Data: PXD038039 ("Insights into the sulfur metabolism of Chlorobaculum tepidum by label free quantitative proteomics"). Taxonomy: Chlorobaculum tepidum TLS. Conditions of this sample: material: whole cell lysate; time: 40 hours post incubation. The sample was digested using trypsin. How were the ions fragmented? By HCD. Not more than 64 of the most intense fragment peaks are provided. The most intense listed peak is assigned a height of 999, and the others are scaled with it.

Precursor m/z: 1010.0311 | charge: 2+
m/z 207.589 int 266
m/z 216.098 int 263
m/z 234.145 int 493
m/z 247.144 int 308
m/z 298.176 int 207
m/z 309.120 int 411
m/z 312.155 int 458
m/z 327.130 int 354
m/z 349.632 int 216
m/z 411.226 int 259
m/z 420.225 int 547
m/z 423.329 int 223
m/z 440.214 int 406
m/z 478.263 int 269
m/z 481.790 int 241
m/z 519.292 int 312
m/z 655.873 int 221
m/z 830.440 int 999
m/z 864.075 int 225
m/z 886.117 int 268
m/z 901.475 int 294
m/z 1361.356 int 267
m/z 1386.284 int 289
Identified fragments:
234.145 → y2
420.225 → y3
519.292 → y4
830.440 → y7
901.475 → y8
327.130 → b4-NH3
440.214 → b5-NH3
216.098 → internal-GGT
312.155 → internal-PDV
411.226 → internal-PDVV
Match: QGGTLLINSAYAPDVVWSK
Certainty: 90%
PTMs: none
Molecular formula: C92H143N23O28
Calculated monoisotopic mass: 2018.0473 Da
Backbone bonds with an ion: 5 of 18
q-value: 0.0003
From protein: Pyruvate flavodoxin/ferrodoxin oxidoreductase (nifJ, Q8KC02)
Residues: 511-529
Protein's organism: Chlorobaculum tepidum